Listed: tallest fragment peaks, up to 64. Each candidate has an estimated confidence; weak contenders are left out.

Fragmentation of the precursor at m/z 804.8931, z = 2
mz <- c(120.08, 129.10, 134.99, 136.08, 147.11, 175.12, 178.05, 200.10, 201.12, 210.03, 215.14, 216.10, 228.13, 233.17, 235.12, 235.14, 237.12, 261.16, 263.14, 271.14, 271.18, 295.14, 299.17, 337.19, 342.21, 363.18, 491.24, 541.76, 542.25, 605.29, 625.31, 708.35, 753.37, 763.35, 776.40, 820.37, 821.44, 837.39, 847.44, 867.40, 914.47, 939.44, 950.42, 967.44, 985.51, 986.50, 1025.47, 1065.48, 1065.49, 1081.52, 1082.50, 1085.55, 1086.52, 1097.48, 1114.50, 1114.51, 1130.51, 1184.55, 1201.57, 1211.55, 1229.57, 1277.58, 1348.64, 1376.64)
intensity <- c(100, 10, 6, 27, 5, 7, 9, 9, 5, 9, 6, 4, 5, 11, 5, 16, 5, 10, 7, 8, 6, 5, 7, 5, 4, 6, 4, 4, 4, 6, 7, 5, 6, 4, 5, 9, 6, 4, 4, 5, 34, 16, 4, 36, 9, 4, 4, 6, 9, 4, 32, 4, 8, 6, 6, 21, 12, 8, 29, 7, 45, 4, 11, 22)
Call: VYPHQQNTGGFFIT
Probability: 99%
PTMs: none
Formula: C75H105N19O21
Precursor error: -1.0 ppm
Share of listed intensity explained: 58%
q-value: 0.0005
Protein match: Multisite-specific tRNA:(cytosine-C(5))-methyltransferase (NCL1, P38205)
Protein positions: 393-406
Annotation:
  120.08 imm. F
  136.08 imm. Y
  215.14 y2-H2O
  216.10 NT internal
  233.17 FI-CO internal
  235.12 PH internal
  235.14 a2
  261.16 FI internal
  263.14 b2
  295.14 FF internal
  363.18 PHQ internal
  491.24 PHQQ internal
  541.76 b10++
  625.31 b5
  753.37 b6
  867.40 b7
  967.44 y9-NH3
  1025.47 b9
  1065.48 b10-NH3
  1082.50 b10
  1201.57 a11
  1211.55 b11-H2O
  1229.57 b11
  1348.64 a12
  1376.64 b12

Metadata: Organisms in this study: Chlamydomonas reinhardtii and Saccharomyces cerevisiae. Enzyme used for proteolysis: trypsin. Instrument for these spectra: Q Exactive HF. These are deconvoluted peaks, so an ion of higher charge, the precursor included, can appear at its 1+ m/z.